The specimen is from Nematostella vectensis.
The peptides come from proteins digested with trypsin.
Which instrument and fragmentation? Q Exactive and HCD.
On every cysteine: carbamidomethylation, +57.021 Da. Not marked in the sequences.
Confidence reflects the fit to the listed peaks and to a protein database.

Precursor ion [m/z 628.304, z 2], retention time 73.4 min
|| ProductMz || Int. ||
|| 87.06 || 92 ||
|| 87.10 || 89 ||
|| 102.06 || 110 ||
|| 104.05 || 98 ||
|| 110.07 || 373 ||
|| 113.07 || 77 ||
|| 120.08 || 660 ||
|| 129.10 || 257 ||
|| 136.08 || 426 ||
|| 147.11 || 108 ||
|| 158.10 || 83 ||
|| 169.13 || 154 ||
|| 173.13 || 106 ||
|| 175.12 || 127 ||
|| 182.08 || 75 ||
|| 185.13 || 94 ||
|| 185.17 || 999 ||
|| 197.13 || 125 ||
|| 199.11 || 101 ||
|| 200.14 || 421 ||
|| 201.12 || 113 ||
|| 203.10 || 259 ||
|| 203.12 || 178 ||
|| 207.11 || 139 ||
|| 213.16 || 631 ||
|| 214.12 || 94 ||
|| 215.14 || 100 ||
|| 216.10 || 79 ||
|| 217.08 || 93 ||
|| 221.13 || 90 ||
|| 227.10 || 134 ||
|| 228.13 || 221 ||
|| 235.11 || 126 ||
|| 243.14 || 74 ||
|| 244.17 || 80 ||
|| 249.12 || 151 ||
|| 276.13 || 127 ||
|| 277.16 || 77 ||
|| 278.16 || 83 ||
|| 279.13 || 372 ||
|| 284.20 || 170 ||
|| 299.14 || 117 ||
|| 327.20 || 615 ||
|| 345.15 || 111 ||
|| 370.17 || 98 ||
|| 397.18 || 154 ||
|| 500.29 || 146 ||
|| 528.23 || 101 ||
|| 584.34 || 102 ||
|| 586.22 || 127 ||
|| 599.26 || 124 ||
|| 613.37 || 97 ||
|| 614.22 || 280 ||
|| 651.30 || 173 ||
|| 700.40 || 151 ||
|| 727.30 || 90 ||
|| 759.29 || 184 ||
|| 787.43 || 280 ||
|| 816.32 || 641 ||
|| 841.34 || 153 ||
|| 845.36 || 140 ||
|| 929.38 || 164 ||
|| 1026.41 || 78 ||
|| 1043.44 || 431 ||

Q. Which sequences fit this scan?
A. LVNLGCAMGHPS - secure, 99%

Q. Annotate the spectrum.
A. immonium N 87.06, immonium M 104.05, immonium H 110.07, a(2) 185.17, y(2) 203.10, b(2) 213.16, b(3) 327.20, y(4) 397.18, y(5) 528.23, y(6) 599.26, y(7) 759.29, y(8) 816.32, y(10)-NH3 1026.41, y(10) 1043.44

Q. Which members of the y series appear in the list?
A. y2, y4, y5, y6, y7, y8 and y10.

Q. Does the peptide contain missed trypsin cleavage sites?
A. Zero.